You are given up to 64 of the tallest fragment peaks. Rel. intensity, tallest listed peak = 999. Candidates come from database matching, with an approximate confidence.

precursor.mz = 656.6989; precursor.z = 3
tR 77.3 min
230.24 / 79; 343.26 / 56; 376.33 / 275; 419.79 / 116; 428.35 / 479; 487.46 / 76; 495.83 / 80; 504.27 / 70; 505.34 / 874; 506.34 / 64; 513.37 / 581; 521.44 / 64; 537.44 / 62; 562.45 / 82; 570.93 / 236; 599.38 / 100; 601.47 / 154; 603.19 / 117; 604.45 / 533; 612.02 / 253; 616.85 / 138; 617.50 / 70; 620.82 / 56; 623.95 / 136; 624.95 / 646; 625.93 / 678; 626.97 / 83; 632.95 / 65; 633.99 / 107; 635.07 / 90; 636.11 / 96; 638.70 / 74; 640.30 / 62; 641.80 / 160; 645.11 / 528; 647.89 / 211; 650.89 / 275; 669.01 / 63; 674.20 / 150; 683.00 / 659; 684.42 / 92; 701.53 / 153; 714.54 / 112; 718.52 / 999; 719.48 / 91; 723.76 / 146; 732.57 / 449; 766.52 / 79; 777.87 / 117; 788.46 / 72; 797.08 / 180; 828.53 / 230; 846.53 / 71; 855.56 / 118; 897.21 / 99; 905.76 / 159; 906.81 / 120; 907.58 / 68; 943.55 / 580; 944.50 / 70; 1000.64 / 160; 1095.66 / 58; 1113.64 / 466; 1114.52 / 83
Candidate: [TMT6plex]-IEEINN[Deamidated]GLHNVEK[TMT6plex] (0.99)
Modified residues: a TMT 6/10/11-plex tag on the N-terminus, deamidation on N6 and a TMT 6/10/11-plex tag on K13
Bonds covered: 11 of 12
Protein match: Nesprin-2 (SYNE2, Q8WXH0)
Residues: 3692-3704
Species: Homo sapiens
Order not shown by the fragments: none
Peak labels: 343.26: b1+; 376.33: y1+; 428.35: y5++; 487.46: y2-H2O+; 504.27: y7-H2O++; 505.34: y2+; 506.34: y2+ iso1; 513.37: y7++; 570.93: y8++; 601.47: b3+; 604.45: y3+; 616.85: b9-H2O++; 625.93: b9++; 650.89: prec-H2O+++; 683.00: b10++; 684.42: y10++; 701.53: y4-NH3+; 714.54: b4+; 718.52: y4+; 719.48: y4+ iso1; 732.57: b11++; 797.08: b12++; 828.53: b5+; 855.56: y5+; 943.55: b6+; 944.50: b6+ iso1; 1000.64: b7+; 1095.66: b8-H2O+; 1113.64: b8+; 1114.52: b8+ iso1

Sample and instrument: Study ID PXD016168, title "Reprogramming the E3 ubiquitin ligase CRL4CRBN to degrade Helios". Origin (species): Homo sapiens. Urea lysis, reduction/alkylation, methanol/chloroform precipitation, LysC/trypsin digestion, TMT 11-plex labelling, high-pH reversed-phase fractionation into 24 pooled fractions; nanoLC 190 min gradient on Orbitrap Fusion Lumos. The sample: run type: fraction series; strain: Jurkat; material: cells; health: T-cell acute lymphoblastic leukemia cell line; time: 4 hours; tmt channels: vehicle (DMSO) x3, ALV1 1 µM, ALV2 1 µM; fraction: 14. Cleavage enzyme: trypsin. Precursors were fragmented using CID; instrument: Orbitrap Fusion Lumos. Fragment m/z values are accurate only to about 0.5.